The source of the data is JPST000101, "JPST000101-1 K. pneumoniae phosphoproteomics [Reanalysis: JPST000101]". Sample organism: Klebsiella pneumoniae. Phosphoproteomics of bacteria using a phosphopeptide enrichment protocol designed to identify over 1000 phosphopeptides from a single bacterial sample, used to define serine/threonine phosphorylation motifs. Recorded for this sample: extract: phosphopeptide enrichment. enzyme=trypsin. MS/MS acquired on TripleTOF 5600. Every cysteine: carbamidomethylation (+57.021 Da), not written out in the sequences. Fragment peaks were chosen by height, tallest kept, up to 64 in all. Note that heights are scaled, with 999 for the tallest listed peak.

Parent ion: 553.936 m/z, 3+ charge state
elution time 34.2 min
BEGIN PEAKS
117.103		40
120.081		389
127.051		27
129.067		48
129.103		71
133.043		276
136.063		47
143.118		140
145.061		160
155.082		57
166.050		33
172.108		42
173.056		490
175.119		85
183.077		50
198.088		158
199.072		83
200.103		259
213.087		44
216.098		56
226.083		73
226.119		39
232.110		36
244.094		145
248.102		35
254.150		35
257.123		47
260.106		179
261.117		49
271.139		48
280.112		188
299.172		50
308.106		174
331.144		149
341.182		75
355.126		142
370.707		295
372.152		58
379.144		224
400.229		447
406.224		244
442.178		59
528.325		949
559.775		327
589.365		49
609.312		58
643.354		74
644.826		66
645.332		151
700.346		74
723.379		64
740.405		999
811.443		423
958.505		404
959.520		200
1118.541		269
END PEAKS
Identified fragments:
175.119: y1 +R
400.229: y3 +PQ
528.325: y4 +K
643.354: y5 +D
740.405: y6 +P
370.707: y6++
811.443: y7 +A
406.224: y7++
958.505: y8 +F
1118.541: y9 +C
559.775: y9++
609.312: y10++ +V
644.826: y11++ +A
173.056: b2 +N[Deamidated]G
244.094: b3 +A
372.152: b4 +Q
723.379: y6-NH3
700.346: y12-NH3++
226.083: b3-H2O
355.126: b4-NH3
145.061: a2
216.098: a3
129.067: int. GA
172.108: int. AQ-CO
200.103: int. AQ
213.087: int. PD
226.119: int. PQ
232.110: int. VC-CO
257.123: int. GAQ
260.106: int. VC
271.139: int. AQA
280.112: int. CF-CO
299.172: int. QAV
308.106: int. CF
331.144: int. AVC
341.182: int. PDK
379.144: int. CFA
120.081: imm F
133.043: imm C(cam)
Sequence: N[Deamidated]GAQAVCFAPDKPQR
How sure: 0.95
Modified residues: deamidation on N1; Calculated monoisotopic mass: 1658.7835 Da; Cleavages seen: 12 of 14; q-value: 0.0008; Neutral mass: 1658.786 Da